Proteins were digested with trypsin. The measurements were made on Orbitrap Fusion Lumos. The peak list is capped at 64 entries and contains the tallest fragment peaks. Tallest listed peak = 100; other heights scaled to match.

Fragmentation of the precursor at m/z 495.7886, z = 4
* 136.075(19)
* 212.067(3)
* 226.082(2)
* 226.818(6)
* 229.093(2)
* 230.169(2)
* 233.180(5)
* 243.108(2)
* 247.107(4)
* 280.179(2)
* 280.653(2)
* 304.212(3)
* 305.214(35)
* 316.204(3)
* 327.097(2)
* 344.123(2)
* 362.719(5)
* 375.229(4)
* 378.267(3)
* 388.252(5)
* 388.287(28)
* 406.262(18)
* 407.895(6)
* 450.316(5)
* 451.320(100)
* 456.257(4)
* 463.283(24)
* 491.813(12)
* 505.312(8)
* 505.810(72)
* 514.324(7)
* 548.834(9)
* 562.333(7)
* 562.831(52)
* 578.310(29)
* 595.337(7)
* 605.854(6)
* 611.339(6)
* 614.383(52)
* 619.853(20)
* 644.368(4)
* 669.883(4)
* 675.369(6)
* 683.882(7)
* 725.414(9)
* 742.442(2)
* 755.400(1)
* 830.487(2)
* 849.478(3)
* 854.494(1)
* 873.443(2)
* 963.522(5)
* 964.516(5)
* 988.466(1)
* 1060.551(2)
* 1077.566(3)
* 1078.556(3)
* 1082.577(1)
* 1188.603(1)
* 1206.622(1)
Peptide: [+304.2071]-TGDK[+304.2071]NNQYK[+304.2071] (confidence 99%)
Modifications: a TMTpro tag on the N-terminus, a TMTpro tag on K4 and a TMTpro tag on K9
Precursor mass error: -0.2 ppm
Share of listed intensity explained: 71%
Precursor neutral mass: 1979.125 Da
Assignments:
* 451.320 = y1
* 505.810 = b4^2+
* 562.831 = b5^2+
* 614.383 = y2
* 305.214 = whole tag
* 578.310 = b3
* 463.283 = b2
* 619.853 = b6^2+
* 136.075 = immonium Y
* 406.262 = b1
* 725.414 = y3-NH3
* 683.882 = b7^2+
* 675.369 = b7-NH3^2+
* 611.339 = b6-NH3^2+
* 378.267 = a1
* 742.442 = y3
* 243.108 = internal-NQ
* 229.093 = internal-NN